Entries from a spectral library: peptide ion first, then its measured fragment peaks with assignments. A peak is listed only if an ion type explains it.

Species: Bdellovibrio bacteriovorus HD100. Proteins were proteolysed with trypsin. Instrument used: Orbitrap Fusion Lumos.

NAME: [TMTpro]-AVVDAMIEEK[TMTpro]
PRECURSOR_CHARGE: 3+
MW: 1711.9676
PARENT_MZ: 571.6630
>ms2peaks
mz:215.102 int:37 int(VD)
mz:215.138 int:20 int(IE-CO)
mz:243.133 int:40 int(IE)
mz:281.681 int:19 y2-H2O++
mz:305.214 int:67 cleaved tag
mz:314.170 int:21 int(VVD)
mz:346.199 int:20 y3-H2O++
mz:376.251 int:122 b1
mz:451.319 int:441 y1
mz:475.319 int:345 b2
mz:562.351 int:63 y2-H2O
mz:574.386 int:132 b3
mz:580.362 int:465 y2
mz:689.414 int:832 b4
mz:691.392 int:122 y3-H2O
mz:709.404 int:516 y3
mz:732.456 int:39 a5
mz:760.451 int:999 b5
mz:822.490 int:140 y4
mz:863.496 int:85 a6
mz:891.491 int:486 b6
ID confidence: 0.99

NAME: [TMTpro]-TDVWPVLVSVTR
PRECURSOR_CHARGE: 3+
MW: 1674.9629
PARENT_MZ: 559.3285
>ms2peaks
mz:159.091 int:559 immonium W
mz:169.133 int:212 int(PV-CO)
mz:175.119 int:88 y1
mz:197.128 int:121 int(PV)
mz:259.139 int:81 y2-NH3
mz:310.212 int:94 int(PVL)
mz:435.770 int:70 y8++
mz:462.264 int:241 y4
mz:521.288 int:976 b2
mz:561.333 int:440 y5
mz:592.362 int:123 a3
mz:620.355 int:999 b3
mz:656.409 int:57 y6-H2O
mz:674.416 int:826 y6
mz:773.484 int:251 y7
mz:778.438 int:168 a4
mz:806.433 int:437 b4
mz:870.537 int:812 y8
ID confidence: 0.99

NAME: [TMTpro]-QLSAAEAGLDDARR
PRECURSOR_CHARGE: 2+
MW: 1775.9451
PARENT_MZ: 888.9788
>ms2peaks
mz:175.119 int:276 y1
mz:305.214 int:55 cleaved tag
mz:385.230 int:57 y3-NH3
mz:402.257 int:220 y3
mz:405.277 int:51 a1
mz:433.273 int:206 b1
mz:499.272 int:55 y4-H2O
mz:500.256 int:58 y4-NH3
mz:517.283 int:215 y4
mz:546.357 int:76 b2
mz:633.389 int:88 b3
mz:686.416 int:35 b4-H2O
mz:704.429 int:76 b4
mz:745.390 int:47 y6
mz:775.462 int:54 b5
mz:792.915 int:46 b13-H2O++
mz:801.923 int:177 b13++
mz:879.973 int:999 precursor-H2O++
mz:904.504 int:152 b6
mz:1056.508 int:44 y10-NH3
mz:1260.673 int:142 b10
mz:1326.665 int:42 y13-H2O
mz:1375.696 int:141 b11
mz:1446.730 int:45 b12
mz:1602.834 int:228 b13
ID confidence: 0.99

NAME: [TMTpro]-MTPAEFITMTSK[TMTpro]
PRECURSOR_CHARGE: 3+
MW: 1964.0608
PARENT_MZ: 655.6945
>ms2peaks
mz:120.081 int:503 immonium F
mz:298.139 int:64 int(PAE)
mz:305.214 int:151 cleaved tag
mz:436.255 int:97 b1
mz:451.320 int:262 y1
mz:537.302 int:314 b2
mz:538.352 int:347 y2
mz:639.399 int:355 y3
mz:705.390 int:204 b4
mz:770.439 int:116 y4
mz:834.431 int:999 b5
mz:871.487 int:152 y5
mz:953.508 int:44 a6
mz:981.502 int:309 b6
mz:1177.632 int:55 b8-H2O
ID confidence: 0.99

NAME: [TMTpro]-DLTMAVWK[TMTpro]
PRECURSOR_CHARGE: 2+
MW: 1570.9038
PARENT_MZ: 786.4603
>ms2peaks
mz:305.214 int:312 cleaved tag
mz:420.241 int:295 b1
mz:451.319 int:999 y1
mz:634.373 int:197 b3
mz:637.405 int:365 y2
mz:736.464 int:200 y3
mz:765.407 int:310 b4
mz:836.449 int:362 b5
mz:935.522 int:197 b6
mz:938.560 int:125 y5
mz:1121.593 int:121 b7
ID confidence: 0.99